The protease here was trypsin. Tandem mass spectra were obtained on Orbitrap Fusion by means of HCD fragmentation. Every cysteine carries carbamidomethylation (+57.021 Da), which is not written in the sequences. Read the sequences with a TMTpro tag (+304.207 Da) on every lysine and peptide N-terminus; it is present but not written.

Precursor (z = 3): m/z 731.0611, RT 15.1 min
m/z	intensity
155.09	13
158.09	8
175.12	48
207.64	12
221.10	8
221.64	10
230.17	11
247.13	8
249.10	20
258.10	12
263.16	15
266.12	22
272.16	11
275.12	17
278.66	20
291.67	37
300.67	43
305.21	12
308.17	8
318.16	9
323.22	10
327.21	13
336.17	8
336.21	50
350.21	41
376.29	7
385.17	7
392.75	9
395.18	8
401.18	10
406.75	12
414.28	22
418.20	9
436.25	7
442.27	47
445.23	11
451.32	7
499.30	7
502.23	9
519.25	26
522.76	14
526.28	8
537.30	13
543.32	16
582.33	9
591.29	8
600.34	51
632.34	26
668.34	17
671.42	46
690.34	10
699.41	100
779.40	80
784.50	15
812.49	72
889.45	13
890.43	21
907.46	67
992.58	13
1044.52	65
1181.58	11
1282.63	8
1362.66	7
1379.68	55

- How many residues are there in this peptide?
  16 amino acid residues.

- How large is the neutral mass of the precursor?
  The neutral mass is 2190.161 Da, from (m/z − 1.00728) × 3.

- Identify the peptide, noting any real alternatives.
  HTGVIPTHHQFITNER
ID confidence: high, 99%
Competing matches: none in contention

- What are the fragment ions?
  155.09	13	?
158.09	8	y1-NH3
175.12	48	y1
207.64	12	?
221.10	8	?
221.64	10	b1++
230.17	11	?
247.13	8	internal-HH-CO
249.10	20	?
258.10	12	?
263.16	15	b2-H2O++
266.12	22	internal-HQ
272.16	11	b2++
275.12	17	internal-HH
278.66	20	?
291.67	37	b3-H2O++
300.67	43	b3++
305.21	12	whole tag
308.17	8	?
318.16	9	internal-PTH-H2O
323.22	10	?
327.21	13	?
336.17	8	internal-PTH
336.21	50	?
350.21	41	b4++
376.29	7	?
385.17	7	?
392.75	9	?
395.18	8	?
401.18	10	y3-NH3
406.75	12	b5++
414.28	22	a1
418.20	9	y3
436.25	7	?
442.27	47	b1
445.23	11	y7-H2O++
451.32	7	?
499.30	7	?
502.23	9	y4-NH3
519.25	26	y4
522.76	14	y8++
526.28	8	internal-HQFI
537.30	13	?
543.32	16	b2
582.33	9	b3-H2O
591.29	8	y9++
600.34	51	b3
632.34	26	y5
668.34	17	?
671.42	46	a4
690.34	10	y11++
699.41	100	b4
779.40	80	y6
784.50	15	a5
812.49	72	b5
889.45	13	y7-H2O
890.43	21	y7-NH3
907.46	67	y7
992.58	13	b7-H2O
1044.52	65	y8
1181.58	11	y9
1282.63	8	y10
1362.66	7	y11-NH3
1379.68	55	y11

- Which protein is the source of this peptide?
  Sorbin and SH3 domain containing 1 (Sorbs1, A0ABK0LDC1), residues 1079 to 1094.

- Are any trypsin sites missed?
  It has none.

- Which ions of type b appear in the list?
  b1, b2, b3, b4 and b5.

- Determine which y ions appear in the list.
  y1, y3, y4, y5, y6, y7, y8, y9, y10 and y11.